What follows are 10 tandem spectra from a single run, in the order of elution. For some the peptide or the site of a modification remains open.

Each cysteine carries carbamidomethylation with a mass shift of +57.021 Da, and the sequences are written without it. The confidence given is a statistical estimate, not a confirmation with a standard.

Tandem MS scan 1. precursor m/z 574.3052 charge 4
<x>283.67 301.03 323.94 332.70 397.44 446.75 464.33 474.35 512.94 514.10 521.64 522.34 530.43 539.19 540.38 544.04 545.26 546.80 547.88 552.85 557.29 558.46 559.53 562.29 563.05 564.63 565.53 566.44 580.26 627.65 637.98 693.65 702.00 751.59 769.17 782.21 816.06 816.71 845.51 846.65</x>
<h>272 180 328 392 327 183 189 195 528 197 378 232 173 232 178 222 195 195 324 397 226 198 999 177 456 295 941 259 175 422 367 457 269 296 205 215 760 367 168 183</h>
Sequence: RIGHTVEVQDTPENRGMINK, good
Precursor mass error: +13.9 ppm
Explained intensity: 25%
Bonds covered: 7 of 19
Ion assignments: y5 = 562.29 | y10++ = 580.26 | y11++ = 637.98 | y12++ = 702.00 | y13++ = 751.59 | y14++ = 816.06 | b4 = 464.33 | b6++ = 332.70 | b7++ = 397.44 | b8++ = 446.75

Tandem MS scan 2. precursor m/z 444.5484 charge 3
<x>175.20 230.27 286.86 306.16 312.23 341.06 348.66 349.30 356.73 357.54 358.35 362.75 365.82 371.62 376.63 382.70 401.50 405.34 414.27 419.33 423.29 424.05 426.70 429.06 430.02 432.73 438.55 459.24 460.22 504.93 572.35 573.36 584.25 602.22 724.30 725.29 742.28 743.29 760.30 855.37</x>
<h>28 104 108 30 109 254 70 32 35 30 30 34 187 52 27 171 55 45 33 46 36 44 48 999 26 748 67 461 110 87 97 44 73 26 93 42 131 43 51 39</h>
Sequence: EGHYDGTIFHR, firm
Precursor mass error: +13.4 ppm
Explained intensity: 40%
Bonds covered: 8 of 10
Ion assignments: y1 = 175.20 | y2 = 312.23 | y3 = 459.24 | y3++ = 230.27 | y4 = 572.35 | y4++ = 286.86 | y6++ = 365.82 | y7++ = 423.29 | y8++ = 504.93 | y9+++ = 382.70 | b5 = 602.22 | b7 = 760.30 | b3-H2O = 306.16 | b5-H2O = 584.25 | b7-H2O = 742.28 | b8-H2O = 855.37 | y3 iso1 = 460.22 | b7-H2O iso1 = 743.29

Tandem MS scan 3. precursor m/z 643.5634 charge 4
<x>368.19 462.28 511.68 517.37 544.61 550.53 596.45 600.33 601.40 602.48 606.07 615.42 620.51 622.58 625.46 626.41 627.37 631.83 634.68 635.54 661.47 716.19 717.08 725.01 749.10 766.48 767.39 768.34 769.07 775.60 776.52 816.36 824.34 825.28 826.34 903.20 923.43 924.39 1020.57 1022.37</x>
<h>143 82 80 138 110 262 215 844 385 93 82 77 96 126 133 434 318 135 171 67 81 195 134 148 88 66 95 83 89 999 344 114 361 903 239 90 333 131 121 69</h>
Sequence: HIEEEEGVVTQEGHYSVDEKTR, good
Precursor mass error: +14.0 ppm
Explained intensity: 50%
Bonds covered: 6 of 21
Ion assignments: y12++ = 725.01 | y13++ = 775.60 | y13+++ = 517.37 | y14++ = 825.28 | y14+++ = 550.53 | y16++ = 903.20 | b6 = 767.39 | b7 = 824.34 | b8 = 923.43 | b8++ = 462.28 | b9 = 1022.37 | b11++ = 626.41 | y13-H2O++ = 766.48 | y10++ or y16-H2O+++ = 596.45 | b8 iso1 = 924.39

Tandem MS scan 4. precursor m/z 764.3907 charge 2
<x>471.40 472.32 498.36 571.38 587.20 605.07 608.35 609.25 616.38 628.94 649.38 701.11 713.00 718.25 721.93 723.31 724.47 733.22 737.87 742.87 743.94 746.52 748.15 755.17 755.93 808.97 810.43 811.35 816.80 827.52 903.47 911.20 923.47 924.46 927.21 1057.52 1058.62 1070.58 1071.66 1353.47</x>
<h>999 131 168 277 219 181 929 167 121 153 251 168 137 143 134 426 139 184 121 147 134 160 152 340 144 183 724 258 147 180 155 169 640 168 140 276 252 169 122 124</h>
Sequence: ASLDAFLSDHPQAR, firm
Precursor mass error: +12.5 ppm
Explained intensity: 62%
Bonds covered: 8 of 13
Ion assignments: y4 = 471.40 | y5 = 608.35 | y6 = 723.31 | y7 = 810.43 | y8 = 923.47 | y9 = 1070.58 | y10++ = 571.38 | y11++ = 628.94 | b7 = 718.25 | b10 = 1057.52 | prec-H2O++ = 755.17 | y4 iso1 = 472.32 | y5 iso1 = 609.25 | y6 iso1 = 724.47 | y7 iso1 = 811.35 | y8 iso1 = 924.46 | y9 iso1 = 1071.66

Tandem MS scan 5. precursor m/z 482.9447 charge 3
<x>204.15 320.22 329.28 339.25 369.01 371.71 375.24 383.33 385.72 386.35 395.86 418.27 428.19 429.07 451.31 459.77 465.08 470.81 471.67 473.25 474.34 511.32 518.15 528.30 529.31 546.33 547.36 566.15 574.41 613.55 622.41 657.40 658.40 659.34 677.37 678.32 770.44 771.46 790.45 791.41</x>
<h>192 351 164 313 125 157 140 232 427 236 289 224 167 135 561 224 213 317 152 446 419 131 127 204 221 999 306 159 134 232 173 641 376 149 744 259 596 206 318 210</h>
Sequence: KGELTQLMQTLGK, firm
Precursor mass error: +14.5 ppm
Explained intensity: 70%
Bonds covered: 7 of 12
Ion assignments: y2 = 204.15 | y4 = 418.27 | y5 = 546.33 | y6 = 677.37 | y6++ = 339.25 | y7 = 790.45 | y7++ = 395.86 | y8++ = 459.77 | b4 = 428.19 | b5 = 529.31 | b6 = 657.40 | b6++ = 329.28 | b7 = 770.44 | b7++ = 385.72 | b8++ = 451.31 | y5-H2O = 528.30 | b5-H2O = 511.32 | b6-H2O++ = 320.22 | b11-H2O++ = 613.55 | b11++ or y11-H2O++ = 622.41 | y5 iso1 = 547.36 | y6 iso1 = 678.32 | b7 iso1 = 771.46 | y7 iso1 = 791.41

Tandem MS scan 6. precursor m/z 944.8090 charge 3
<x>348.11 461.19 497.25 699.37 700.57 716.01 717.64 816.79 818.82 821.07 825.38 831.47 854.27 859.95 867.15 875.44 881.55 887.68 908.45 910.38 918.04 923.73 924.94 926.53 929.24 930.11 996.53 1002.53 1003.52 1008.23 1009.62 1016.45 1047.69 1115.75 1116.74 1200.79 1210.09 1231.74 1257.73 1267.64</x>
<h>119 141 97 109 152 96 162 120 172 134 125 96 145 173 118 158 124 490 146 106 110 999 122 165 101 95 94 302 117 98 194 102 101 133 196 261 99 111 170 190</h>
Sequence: SFFDLEKM(ox)ESASKSNLDAVQQLNSK, good
Precursor mass error: +14.3 ppm
Explained intensity: 26%
Bonds covered: 8 of 24
Ion assignments: y3 = 348.11 | y4 = 461.19 | y6 = 717.64 | y8 = 887.68 | y9 = 1002.53 | y10 = 1115.75 | y19++ = 1047.69 | b4 = 497.25 | b8-H2O = 996.53 | y9 iso1 = 1003.52

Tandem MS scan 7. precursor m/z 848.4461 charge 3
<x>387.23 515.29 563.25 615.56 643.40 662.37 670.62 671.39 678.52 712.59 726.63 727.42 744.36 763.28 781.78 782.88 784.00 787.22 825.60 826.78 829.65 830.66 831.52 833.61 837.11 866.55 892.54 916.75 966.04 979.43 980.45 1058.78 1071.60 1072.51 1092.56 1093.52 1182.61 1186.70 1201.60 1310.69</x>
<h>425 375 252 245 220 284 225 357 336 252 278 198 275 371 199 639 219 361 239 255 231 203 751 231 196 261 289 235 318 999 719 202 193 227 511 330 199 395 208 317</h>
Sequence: AINEGKVLFVDQHLSETVEQMR, firm
Precursor mass error: +12.4 ppm
Explained intensity: 57%
Bonds covered: 14 of 21
Ion assignments: y4 = 563.25 | y5 = 662.37 | y6 = 763.28 | y7 = 892.54 | y8 = 979.43 | y9 = 1092.56 | y10++ = 615.56 | y15++ = 916.75 | y16++ = 966.04 | y18++ = 1058.78 | y20+++ = 787.22 | b7 = 712.59 | b8 = 825.60 | b10 = 1071.60 | b11 = 1186.70 | b13++ = 726.63 | b14++ = 782.88 | b15++ = 826.78 | y8 iso1 = 980.45 | y9 iso1 = 1093.52

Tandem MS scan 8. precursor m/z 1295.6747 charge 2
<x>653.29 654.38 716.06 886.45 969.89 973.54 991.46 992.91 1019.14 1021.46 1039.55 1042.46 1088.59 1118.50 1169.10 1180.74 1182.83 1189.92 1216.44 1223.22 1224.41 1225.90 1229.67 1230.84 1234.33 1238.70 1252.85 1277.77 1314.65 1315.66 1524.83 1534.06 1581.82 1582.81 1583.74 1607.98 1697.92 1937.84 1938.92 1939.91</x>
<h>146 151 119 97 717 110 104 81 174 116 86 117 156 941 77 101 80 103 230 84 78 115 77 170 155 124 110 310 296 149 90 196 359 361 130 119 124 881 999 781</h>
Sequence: QAGVPTVPGSDGPLPEDEETALAIAR, good
Precursor mass error: +16.4 ppm
Explained intensity: 58%
Bonds covered: 8 of 25
Ion assignments: y9 = 973.54 | y10 = 1088.59 | y12 = 1314.65 | y14 = 1524.83 | y15 = 1581.82 | y19 = 1937.84 | y19++ = 969.89 | y20++ = 1019.14 | y22++ = 1118.50 | b7 = 653.29 | b11-H2O = 991.46 | y12 iso1 = 1315.66 | y15 iso1 = 1582.81 | y19 iso1 = 1938.92

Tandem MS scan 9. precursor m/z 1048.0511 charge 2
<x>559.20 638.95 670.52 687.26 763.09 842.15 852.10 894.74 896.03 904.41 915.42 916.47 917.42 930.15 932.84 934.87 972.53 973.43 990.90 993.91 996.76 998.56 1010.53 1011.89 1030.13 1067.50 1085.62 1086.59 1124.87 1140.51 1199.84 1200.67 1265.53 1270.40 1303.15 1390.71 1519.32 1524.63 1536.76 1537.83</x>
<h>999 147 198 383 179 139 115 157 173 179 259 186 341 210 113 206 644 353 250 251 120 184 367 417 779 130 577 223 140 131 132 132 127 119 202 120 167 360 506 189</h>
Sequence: VAAVDDPQTLLGDLQPTGER, good
Precursor mass error: +13.5 ppm
Explained intensity: 53%
Bonds covered: 7 of 19
Ion assignments: y5 = 559.20 | y6 = 687.26 | y8 = 915.42 | y9 = 972.53 | y10 = 1085.62 | y14 = 1524.63 | y14++ = 763.09 | y19++ = 998.56 | b10 = 1010.53 | b15 = 1536.76 | y10-H2O = 1067.50 | b14-H2O = 1390.71 | y8 iso1 = 916.47 | y9 iso1 = 973.43 | y10 iso1 = 1086.59 | b15 iso1 = 1537.83

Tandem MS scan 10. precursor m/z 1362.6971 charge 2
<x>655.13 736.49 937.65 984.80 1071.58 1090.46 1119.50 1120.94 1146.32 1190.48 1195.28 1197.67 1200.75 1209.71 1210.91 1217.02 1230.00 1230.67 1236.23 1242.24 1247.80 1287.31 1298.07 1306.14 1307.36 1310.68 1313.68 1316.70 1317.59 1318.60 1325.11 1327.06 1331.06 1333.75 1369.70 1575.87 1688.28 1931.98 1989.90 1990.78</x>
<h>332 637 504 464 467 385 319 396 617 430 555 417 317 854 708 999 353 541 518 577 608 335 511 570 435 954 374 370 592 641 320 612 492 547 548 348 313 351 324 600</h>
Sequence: IEQLYPFPEEELAEVMAPYTNLK, tentative
Ion assignments: y8 = 937.65 | y22++ = 1306.14 | b17 = 1989.90

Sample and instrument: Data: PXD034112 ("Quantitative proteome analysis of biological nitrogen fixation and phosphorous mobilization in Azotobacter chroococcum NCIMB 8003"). Label-free quantitative proteomics of the free-living diazotroph Azotobacter chroococcum grown under nitrogen-fixing (diazotrophic) and/or phosphorus-mobilizing conditions. Cells were sampled at matched growth and consumption rates to compare proteome changes between conditions. The dataset was later reanalysed to test how statistical methods affect functional enrichment. Cells washed in phosphate buffer, sonicated, proteins precipitated with 2D Clean-Up kit, resuspended in urea buffer; label-free LC-MS/MS on Orbitrap Fusion. Experimental condition: organism: Azotobacter chroococcum; strain: NCIMB 8003; material: cells. Protease: trypsin. Setup: Orbitrap Fusion, CID. Fragment m/z values are accurate only to about 0.5.